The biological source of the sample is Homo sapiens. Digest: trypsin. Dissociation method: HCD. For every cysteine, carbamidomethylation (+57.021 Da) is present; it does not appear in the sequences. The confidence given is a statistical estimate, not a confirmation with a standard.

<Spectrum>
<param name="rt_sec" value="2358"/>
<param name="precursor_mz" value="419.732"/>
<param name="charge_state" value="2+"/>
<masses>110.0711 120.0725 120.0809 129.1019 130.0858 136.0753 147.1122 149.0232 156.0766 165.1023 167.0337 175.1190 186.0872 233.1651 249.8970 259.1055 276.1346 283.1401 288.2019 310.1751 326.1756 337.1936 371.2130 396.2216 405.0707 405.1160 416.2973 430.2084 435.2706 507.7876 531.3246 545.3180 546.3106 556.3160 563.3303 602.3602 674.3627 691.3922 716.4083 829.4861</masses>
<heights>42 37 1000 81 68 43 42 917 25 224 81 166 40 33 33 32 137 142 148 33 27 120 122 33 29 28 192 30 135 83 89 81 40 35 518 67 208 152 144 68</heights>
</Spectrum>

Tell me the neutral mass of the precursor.
837.449 Da = 2 × (m/z − 1.00728).

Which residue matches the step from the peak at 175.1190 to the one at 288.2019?
The spacing of 113.0829 matches leucine or isoleucine (L/I), whose residue mass is 113.0841.

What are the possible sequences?
FQQFIR
Probability: 0.99

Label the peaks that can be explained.
120.0809 imm F, 175.1190 y1, 259.1055 b2-17, 276.1346 b2, 288.2019 y2, 435.2706 y3, 545.3180 y4-18, 563.3303 y4, 674.3627 y5-17, 691.3922 y5

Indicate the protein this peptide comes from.
Rho guanine nucleotide exchange factor 2 (ARHGEF2, Q92974), residues 362 to 367.

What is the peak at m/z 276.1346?
m/z 276.1346 is identified as b2, representing the first 2 residues (FQ), charge 1+.

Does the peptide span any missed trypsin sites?
No missed cleavages.